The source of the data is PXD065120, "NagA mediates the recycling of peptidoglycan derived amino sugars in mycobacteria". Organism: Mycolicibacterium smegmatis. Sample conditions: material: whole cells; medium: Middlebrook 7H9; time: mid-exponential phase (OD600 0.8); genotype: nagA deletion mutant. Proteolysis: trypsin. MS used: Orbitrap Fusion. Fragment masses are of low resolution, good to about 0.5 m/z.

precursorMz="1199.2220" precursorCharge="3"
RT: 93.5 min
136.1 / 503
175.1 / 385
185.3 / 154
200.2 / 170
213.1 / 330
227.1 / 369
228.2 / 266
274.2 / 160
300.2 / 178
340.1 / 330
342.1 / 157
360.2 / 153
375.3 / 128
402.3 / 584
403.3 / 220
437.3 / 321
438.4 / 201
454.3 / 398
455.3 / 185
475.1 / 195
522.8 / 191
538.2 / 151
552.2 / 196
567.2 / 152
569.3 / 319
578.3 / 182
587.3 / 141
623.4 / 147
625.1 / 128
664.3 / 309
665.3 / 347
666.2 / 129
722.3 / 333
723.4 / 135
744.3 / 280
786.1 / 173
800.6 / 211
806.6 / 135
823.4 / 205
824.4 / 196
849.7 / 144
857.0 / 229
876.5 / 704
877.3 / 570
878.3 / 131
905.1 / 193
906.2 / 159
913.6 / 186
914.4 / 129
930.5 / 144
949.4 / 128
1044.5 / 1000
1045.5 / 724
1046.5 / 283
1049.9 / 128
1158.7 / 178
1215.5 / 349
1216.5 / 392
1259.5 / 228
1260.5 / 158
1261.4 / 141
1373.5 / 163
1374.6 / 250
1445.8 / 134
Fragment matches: {"immonium Y": 136.1, "y1": 175.1, "y2": 274.2, "b4": 300.2, "y4": 402.3, "y4 isotope": 403.3, "b5": 437.3, "y10²⁺": 522.8, "b6": 623.4, "y6": 664.3, "b7": 722.3, "b7 isotope": 723.4, "b8": 823.4, "b16²⁺": 857.0, "y8": 876.5, "b17²⁺": 913.6, "y9-NH3": 930.5, "y10": 1044.5, "y10 isotope": 1045.5, "y11": 1158.7, "y12": 1215.5, "b12": 1259.5, "b12 isotope": 1260.5}
Rank 1: GGANHWVTGTYDPELNLYYAGTGNPAPDFDGAVR
Posterior probability: 0.99
PTMs: none
Elemental formula: C161H227N43O52
Calculated mass: 3594.6440 Da
Mass error: +0.0 ppm
Intensity explained: 46%
Bond coverage: 16 of 33
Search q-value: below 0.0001
Protein match: PQQ-dependent dehydrogenase, methanol/ethanol family (MSMEI_3638, I7GAC1)
Residues: 252-285
Neutral mass: 3594.644 Da
Order not fixed by the main ion series: G1-N4, G9-D12, P13-N16, Y18-T22, P25-A26, P27-D28, F29-D30, G31-A32